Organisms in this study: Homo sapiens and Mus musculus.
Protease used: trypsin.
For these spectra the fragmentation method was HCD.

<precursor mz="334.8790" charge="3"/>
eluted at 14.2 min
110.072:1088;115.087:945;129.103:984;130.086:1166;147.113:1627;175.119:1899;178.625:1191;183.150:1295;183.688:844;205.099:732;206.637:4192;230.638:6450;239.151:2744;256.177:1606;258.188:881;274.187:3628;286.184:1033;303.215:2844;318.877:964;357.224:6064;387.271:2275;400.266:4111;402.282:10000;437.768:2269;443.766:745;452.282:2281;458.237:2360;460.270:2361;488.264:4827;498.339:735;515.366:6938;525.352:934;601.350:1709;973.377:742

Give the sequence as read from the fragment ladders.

The precursor sits at m/z 334.8790 with charge 3+, so the neutral mass is 1001.615 Da.

y ladder, starting at 19.018 for water plus a proton, read from the C-terminus:
y1 147.113: +128.095 = K
y2 303.215: +156.102 = R
y3 402.282: +99.067 = V
y4 515.366: +113.084 = L/I
Step from the final y ion to the whole peptide (MH+): 487.26 = an unresolved gap

The b series goes from the N-terminus, and its starting value is a proton (1.007):
b2 256.177: +255.170 = a gap that may be R + V (this step gives no order)
b3 357.224: +101.047 = T
b4 488.264: +131.040 = M
b5 601.350: +113.086 = L/I
Last b ion to whole peptide (MH+, less water): 383.26 = an unresolved gap

Together the steps give [255.170]TMLVRK, with each open stretch written as its mass. L = Leu or Ile.

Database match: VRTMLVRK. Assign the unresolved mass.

Gap 255.170 -> VR (255.170)
Its calculated mass is 1001.617 Da, and the precursor gives 1001.615.

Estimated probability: 99%
Interpreted peaks: y1 = 147.11, y2 = 303.22, y3 = 402.28, y4 = 515.37, y4^2 = 258.19, y7^2 = 452.28, b2 = 256.18, b3 = 357.22, b4 = 488.26, b5 = 601.35, y1-H2O = 129.10, y1-NH3 = 130.09, y2-NH3 = 286.18, y4-NH3 = 498.34, y7-NH3^2 = 443.77, b2-NH3 = 239.15, a4 = 460.27